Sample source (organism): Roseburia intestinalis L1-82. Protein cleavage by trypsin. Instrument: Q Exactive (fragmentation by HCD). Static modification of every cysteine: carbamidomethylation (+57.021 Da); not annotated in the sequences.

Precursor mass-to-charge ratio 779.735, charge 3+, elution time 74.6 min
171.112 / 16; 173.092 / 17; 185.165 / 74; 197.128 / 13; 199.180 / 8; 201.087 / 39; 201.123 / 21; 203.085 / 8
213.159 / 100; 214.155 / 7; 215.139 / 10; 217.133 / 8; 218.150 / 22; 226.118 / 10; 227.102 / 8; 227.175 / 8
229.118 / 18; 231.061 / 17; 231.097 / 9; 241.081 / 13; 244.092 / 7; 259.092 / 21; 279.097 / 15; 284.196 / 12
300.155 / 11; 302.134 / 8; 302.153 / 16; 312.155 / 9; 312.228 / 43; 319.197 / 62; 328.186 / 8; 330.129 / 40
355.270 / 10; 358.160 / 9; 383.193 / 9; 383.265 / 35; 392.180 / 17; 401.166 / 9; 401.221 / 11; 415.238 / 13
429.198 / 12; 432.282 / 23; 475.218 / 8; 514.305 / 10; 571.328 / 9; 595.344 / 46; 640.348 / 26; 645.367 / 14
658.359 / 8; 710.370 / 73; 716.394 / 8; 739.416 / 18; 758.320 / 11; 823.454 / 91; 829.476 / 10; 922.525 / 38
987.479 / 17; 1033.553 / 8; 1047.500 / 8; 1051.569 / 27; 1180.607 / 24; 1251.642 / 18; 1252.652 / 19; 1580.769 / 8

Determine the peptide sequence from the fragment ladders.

Since the precursor at m/z 779.735 has charge 3+, its neutral mass is 2336.183 Da.

y series read C-terminus first; origin at water plus a proton (19.018):
y2 218.150: +199.132 = a gap that fits A + K (order open)
y3 319.197: +101.047 = T
y4 432.282: +113.085 = L/I
y5 595.344: +163.062 = Y
y6 710.370: +115.026 = D
y7 823.454: +113.084 = L/I
y8 922.525: +99.071 = V
y9 1051.569: +129.044 = E
y10 1180.607: +129.038 = E
y11 1251.642: +71.035 = A
y? 1580.769: +329.127 = a stretch of undetermined residues
Beyond the last y ion, up to the whole peptide (MH+): 756.42 = a stretch of undetermined residues

b ions, from the N-terminus, starting at a proton (1.007):
b2 213.159: +212.152 = a gap that fits L/I + V (order open)
b3 312.228: +99.069 = V
b4 383.265: +71.037 = A
b5 514.305: +131.040 = M
b6 571.328: +57.023 = G
b7 658.359: +87.031 = S
b? 987.479: +329.120 = a stretch of undetermined residues

The complement of y 1580.769 lies 99.07 from b 658.359: V
The complement of y 1580.769 lies 230.05 from b 987.479: perhaps D + D
The complement of y 1251.642 lies 99.08 from b 987.479: V

These steps get as far as <212.152>VAMGSV<230.05>VAEEVLDYLT<199.132>, leaving the gaps open. Each L may be isoleucine.

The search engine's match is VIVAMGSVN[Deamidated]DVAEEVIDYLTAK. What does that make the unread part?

- VI: calculated 212.152, observed 212.152
- N[Deamidated]D: calculated 230.054, observed 230.05
- AK: calculated 199.132, observed 199.132
The peptide's calculated mass is 2336.182 Da.

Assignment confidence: 0.95
Fragment annotation:
218.150: y2
319.197: y3
432.282: y4
595.344: y5
710.370: y6
823.454: y7
922.525: y8
1051.569: y9
1180.607: y10
1251.642: y11
1580.769: y14
213.159: b2
312.228: b3
383.265: b4
514.305: b5
571.328: b6
658.359: b7
987.479: b10
201.123: y2-NH3
1033.553: y9-H2O
640.348: b7-H2O
739.416: b8-H2O
185.165: a2
355.270: a4
171.112: internal VA
173.092: internal TA
197.128: internal LT-H2O
201.087: internal AE
203.085: internal AM
215.139: internal LT
229.118: internal EV
231.061: internal N[Deamidated]D
231.097: internal EE-CO
241.081: internal EE-H2O
259.092: internal EE
279.097: internal DY
284.196: internal IVA
300.155: internal VAE
302.134: internal SVN[Deamidated]
302.153: internal VAM
328.186: internal VID
330.129: internal VN[Deamidated]D
358.160: internal EEV
392.180: internal IDY
401.166: internal N[Deamidated]DVA
415.238: internal IVAM
429.198: internal VN[Deamidated]DV
1252.652: y11 isotope